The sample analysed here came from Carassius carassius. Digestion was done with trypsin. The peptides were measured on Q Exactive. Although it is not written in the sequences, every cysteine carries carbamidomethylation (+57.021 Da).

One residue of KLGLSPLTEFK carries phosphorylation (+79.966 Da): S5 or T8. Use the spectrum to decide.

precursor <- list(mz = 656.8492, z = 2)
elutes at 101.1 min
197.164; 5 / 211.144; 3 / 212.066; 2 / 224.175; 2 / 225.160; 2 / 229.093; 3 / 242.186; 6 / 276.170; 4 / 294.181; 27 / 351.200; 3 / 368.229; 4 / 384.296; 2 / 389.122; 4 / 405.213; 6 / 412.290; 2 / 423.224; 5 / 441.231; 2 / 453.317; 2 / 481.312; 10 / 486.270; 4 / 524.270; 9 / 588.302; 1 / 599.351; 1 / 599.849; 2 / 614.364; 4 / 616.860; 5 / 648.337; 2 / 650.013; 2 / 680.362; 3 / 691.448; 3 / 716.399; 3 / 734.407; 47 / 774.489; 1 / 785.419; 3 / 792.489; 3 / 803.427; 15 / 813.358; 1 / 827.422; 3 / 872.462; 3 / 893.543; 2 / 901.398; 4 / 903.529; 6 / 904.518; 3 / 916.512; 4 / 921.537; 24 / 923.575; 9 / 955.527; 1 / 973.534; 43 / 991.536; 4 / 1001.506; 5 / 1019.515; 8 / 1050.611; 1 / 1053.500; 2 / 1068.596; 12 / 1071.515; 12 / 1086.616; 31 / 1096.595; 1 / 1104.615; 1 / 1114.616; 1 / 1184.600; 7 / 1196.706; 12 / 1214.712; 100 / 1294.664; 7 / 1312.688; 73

Answer: S5 (KLGLS[Phospho]PLTEFK). Compatible with y4 at 524.270 and y6 at 734.407: S5. Not compatible: T8.

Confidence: secure, 99%
Peaks accounted for: 211.14 internal-PL, 224.18 b2-18, 225.16 b2-17, 242.19 b2, 276.17 y2-18, 294.18 y2, 384.30 a4, 405.21 y3-18, 412.29 b4, 423.22 y3, 441.23 internal-PLTE, 481.31 b5-98, 524.27 y4, 588.30 internal-PLTEF, 648.34 prec-17^2, 691.45 b7-98, 716.40 y6-18, 734.41 y6, 792.49 b8-98, 803.43 y7-98, 872.46 b8-18, 901.40 y7, 916.51 y8-98, 921.54 b9-98, 973.53 y9-98, 1001.51 b9-18, 1019.52 b9, 1053.50 y9-18, 1068.60 b10-98, 1071.52 y9, 1086.62 y10-98, 1184.60 y10, 1312.69 prec